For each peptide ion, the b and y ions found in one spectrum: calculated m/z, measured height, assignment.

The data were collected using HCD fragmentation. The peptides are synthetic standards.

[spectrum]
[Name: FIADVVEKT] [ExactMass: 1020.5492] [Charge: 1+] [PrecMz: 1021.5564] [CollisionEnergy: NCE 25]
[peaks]
• 248.160 → 1200 <y2>
• 261.160 → 1000 <b2>
• 332.197 → 700 <b3>
• 377.203 → 1600 <y3>
• 447.224 → 4500 <b4>
• 476.271 → 4399 <y4>
• 546.292 → 10000 <b5>
• 575.340 → 2900 <y5>
• 645.361 → 7900 <b6>
• 690.367 → 1600 <y6>
• 761.404 → 2100 <y7>
• 774.403 → 7402 <b7>
• 902.498 → 4700 <b8>

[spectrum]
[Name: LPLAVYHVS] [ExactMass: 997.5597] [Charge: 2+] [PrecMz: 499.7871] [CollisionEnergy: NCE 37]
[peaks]
• 106.050 → 100 <y1>
• 205.118 → 1700 <y2>
• 211.144 → 10000 <b2>
• 324.228 → 700 <b3>
• 342.177 → 7300 <y3>
• 395.265 → 900 <b4>
• 397.732 → 500 <b7++>
• 443.245 → 5098 <y8++>
• 447.266 → 300 <b8++>
• 494.334 → 900 <b5>
• 505.241 → 3899 <y4>
• 604.309 → 2000 <y5>
• 657.397 → 1000 <b6>
• 675.346 → 6899 <y6>
• 788.430 → 4700 <y7>
• 794.456 → 400 <b7>
• 885.483 → 900 <y8>

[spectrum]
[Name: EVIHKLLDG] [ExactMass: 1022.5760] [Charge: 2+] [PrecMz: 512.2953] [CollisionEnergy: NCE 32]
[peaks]
• 191.066 → 5200 <y2>
• 229.118 → 7500 <b2>
• 304.150 → 800 <y3>
• 304.182 → 500 <b5++>
• 341.698 → 6899 <y6++>
• 342.202 → 2100 <b3>
• 360.724 → 1100 <b6++>
• 398.240 → 6499 <y7++>
• 447.774 → 1500 <y8++>
• 474.779 → 1500 <b8++>
• 479.261 → 1000 <b4>
• 545.329 → 6602 <y5>
• 607.356 → 3799 <b5>
• 682.388 → 10000 <y6>
• 720.440 → 4399 <b6>
• 795.472 → 4199 <y7>
• 833.524 → 900 <b7>

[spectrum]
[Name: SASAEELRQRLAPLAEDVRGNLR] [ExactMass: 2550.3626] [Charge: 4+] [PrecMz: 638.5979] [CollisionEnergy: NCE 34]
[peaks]
• 159.076 → 460 <b2>
• 175.119 → 1149 <y1>
• 288.203 → 1035 <y2>
• 357.722 → 10000 <y6++>
• 415.236 → 230 <y7++>
• 459.267 → 230 <y4>
• 527.306 → 115 <y14+++>
• 564.791 → 230 <b10++>
• 620.344 → 230 <y11++>
• 621.333 → 115 <b11++>
• 656.852 → 230 <b12++>
• 698.375 → 115 <b19+++>
• 712.404 → 115 <y13++>
• 755.396 → 230 <b21+++>
• 793.091 → 804 <b22+++>
• 797.439 → 230 <b15++>
• 798.438 → 230 <y21+++>
• 861.960 → 230 <b16++>
• 919.474 → 4138 <b17++>

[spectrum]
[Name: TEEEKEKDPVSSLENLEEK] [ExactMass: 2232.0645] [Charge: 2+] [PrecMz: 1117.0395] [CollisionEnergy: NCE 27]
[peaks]
• 746.320 → 2000 <b6>
• 874.415 → 3999 <b7>
• 979.465 → 2000 <b17++>
• 989.442 → 10000 <b8>
• 1001.994 → 2000 <y17++>
• 1043.987 → 3999 <b18++>
• 1048.516 → 2000 <y9>
• 1244.637 → 10000 <y11>
• 1359.664 → 3999 <y12>

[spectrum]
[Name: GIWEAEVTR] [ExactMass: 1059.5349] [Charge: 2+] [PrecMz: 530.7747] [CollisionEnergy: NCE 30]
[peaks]
• 171.113 → 1000 <b2>
• 175.119 → 600 <y1>
• 276.167 → 800 <y2>
• 357.192 → 1000 <b3>
• 375.235 → 1400 <y3>
• 445.722 → 1801 <y7++>
• 486.235 → 400 <b4>
• 504.278 → 2700 <y4>
• 575.315 → 10000 <y5>
• 704.357 → 7900 <y6>
• 890.437 → 7300 <y7>

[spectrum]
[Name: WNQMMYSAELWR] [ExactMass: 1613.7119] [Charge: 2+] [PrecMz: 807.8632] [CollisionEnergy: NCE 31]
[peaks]
• 175.119 → 2100 <y1>
• 301.130 → 3401 <b2>
• 429.188 → 3799 <b3>
• 474.282 → 1300 <y3>
• 560.229 → 1100 <b4>
• 674.362 → 3301 <y5>
• 761.394 → 7900 <y6>
• 924.457 → 9600 <y7>
• 1055.498 → 10000 <y8>
• 1186.538 → 7998 <y9>
• 1314.597 → 4199 <y10>
• 1428.640 → 1700 <y11>

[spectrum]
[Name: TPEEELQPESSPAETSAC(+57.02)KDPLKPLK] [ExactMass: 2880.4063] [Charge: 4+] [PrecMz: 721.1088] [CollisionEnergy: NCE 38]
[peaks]
• 147.113 → 2100 <y1>
• 199.108 → 5298 <b2>
• 260.197 → 1400 <y2>
• 328.150 → 1400 <b3>
• 348.244 → 200 <y6++>
• 357.250 → 10000 <y3>
• 457.193 → 2500 <b4>
• 485.345 → 1300 <y4>
• 586.235 → 6401 <b5>
• 598.429 → 200 <y5>
• 628.855 → 100 <y11++>
• 679.379 → 400 <y12++>
• 695.481 → 3899 <y6>
• 699.320 → 3101 <b6>
• 743.900 → 300 <y13++>
• 779.419 → 200 <y14++>
• 810.508 → 400 <y7>
• 827.378 → 1899 <b7>
• 827.945 → 1000 <y15++>
• 871.461 → 200 <y16++>
• 914.977 → 600 <y17++>
• 927.460 → 200 <y25+++>
• 938.603 → 400 <y8>
• 979.499 → 900 <y18++>
• 1028.025 → 300 <y19++>
• 1098.634 → 400 <y9>
• 1169.671 → 300 <y10>
• 1256.703 → 400 <y11>
• 1357.751 → 400 <y12>
• 1486.793 → 100 <y13>
• 1654.883 → 200 <y15>